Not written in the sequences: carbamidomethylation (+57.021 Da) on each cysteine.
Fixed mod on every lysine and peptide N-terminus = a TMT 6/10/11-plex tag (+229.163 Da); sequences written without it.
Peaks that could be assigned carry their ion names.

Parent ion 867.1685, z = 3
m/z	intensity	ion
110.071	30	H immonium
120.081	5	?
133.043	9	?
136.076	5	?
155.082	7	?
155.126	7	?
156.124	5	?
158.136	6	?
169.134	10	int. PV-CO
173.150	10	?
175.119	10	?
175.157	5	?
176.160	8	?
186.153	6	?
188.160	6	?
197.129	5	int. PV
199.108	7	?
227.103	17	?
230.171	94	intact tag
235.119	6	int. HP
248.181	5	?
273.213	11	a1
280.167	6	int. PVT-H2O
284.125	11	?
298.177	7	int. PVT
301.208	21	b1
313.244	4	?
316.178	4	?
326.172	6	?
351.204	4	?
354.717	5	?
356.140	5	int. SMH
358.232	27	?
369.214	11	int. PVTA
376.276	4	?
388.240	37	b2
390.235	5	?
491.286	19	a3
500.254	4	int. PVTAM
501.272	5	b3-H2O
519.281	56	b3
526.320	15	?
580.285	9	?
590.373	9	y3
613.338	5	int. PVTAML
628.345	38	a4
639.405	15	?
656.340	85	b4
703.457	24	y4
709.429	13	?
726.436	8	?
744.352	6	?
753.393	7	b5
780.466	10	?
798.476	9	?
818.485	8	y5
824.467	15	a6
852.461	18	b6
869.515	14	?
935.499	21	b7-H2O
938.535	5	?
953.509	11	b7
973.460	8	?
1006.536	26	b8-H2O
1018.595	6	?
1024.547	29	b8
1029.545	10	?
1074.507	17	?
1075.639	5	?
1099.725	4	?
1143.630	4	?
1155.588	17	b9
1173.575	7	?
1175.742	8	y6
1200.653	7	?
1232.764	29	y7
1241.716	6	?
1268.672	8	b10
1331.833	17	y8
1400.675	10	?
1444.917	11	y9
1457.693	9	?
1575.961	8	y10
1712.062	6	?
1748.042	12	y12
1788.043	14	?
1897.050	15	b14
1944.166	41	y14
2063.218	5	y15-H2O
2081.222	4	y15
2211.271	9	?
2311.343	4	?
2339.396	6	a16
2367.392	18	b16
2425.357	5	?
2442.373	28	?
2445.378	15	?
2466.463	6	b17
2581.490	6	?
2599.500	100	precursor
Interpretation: ASMHPVTAMLVGKDLKVD 0.99
Modified residues: only the fixed ones; Formula: C107[13C]12H202N25[15N]3O31S2; Monoisotopic mass: 2598.4846 Da; Mass error: -0.4 ppm; Matched intensity: 66%; Backbone bonds with an ion: 17 of 17; From protein: Leukotriene A-4 hydrolase (LTA4H, P09960); Organism: Homo sapiens; Precursor neutral mass: 2598.484 Da

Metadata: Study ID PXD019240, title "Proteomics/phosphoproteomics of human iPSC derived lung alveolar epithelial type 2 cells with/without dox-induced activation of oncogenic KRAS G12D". Sample from Homo sapiens. Recorded for this sample: strain: iPSC line with NKX2-1 GFP and SFTPC tdTomato reporters; material: iPSC-derived alveolar epithelial type 2 cells; genotype: doxycycline-inducible KRAS G12D in AAVS1; extract: whole proteome; tmt mix: doxycycline vs vehicle. The proteins had been digested by trypsin. Acquisition instrument: Q Exactive HF-X. The peak lists were processed by MaxQuant, which moves fragments of known charge to their 1+ m/z.